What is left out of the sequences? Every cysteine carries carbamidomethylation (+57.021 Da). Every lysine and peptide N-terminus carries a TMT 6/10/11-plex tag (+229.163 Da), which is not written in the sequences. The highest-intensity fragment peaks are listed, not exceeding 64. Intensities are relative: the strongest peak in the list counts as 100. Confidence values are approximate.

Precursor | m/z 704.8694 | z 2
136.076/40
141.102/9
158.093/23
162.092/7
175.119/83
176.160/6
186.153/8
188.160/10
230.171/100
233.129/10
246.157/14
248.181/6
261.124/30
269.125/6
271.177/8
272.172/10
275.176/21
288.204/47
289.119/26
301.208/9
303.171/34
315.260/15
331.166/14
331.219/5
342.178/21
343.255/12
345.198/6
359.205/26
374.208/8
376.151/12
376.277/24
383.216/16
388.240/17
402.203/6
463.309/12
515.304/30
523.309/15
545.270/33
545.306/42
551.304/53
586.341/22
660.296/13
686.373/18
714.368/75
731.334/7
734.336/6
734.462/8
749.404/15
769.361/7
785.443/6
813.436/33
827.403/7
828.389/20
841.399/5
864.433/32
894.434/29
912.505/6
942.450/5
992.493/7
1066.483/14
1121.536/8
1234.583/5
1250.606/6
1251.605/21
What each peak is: 175.119 y_1; 288.204 y_2; 545.306 y_4; 894.434 y_7; 1066.483 y_9; 343.255 b_1; 515.304 b_3; 586.341 b_4; 749.404 b_5; 864.433 b_6; 992.493 b_7; 1121.536 b_8; 158.093 y_1-NH3; 271.177 y_2-NH3; 315.260 a_1; 136.076 imm. Y; 230.171 intact tag
Possible sequences:
* LGDAYDQEIR: 0.99
Modified residues: only the fixed ones | Formula: C58[13C]4H98N15[15N]O21 | Theoretical neutral mass: 1407.7197 Da | Error: +3.2 ppm | From protein: Neurofilament medium polypeptide (Nefm, P08553) | Residues: 144-153 | Protein's organism: Mus musculus | Precursor neutral mass: 1407.724 Da | Cleavage: one end was not made by the enzyme

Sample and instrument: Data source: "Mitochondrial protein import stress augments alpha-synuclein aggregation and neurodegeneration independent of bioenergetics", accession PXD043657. Species sampled: Mus musculus. Sample details: material: spinal cord, Triton X-100 insoluble fraction; extract: 0.5% Triton X-100 insoluble fraction. Proteins were subjected to digestion with trypsin. Data were collected on Orbitrap Fusion Lumos.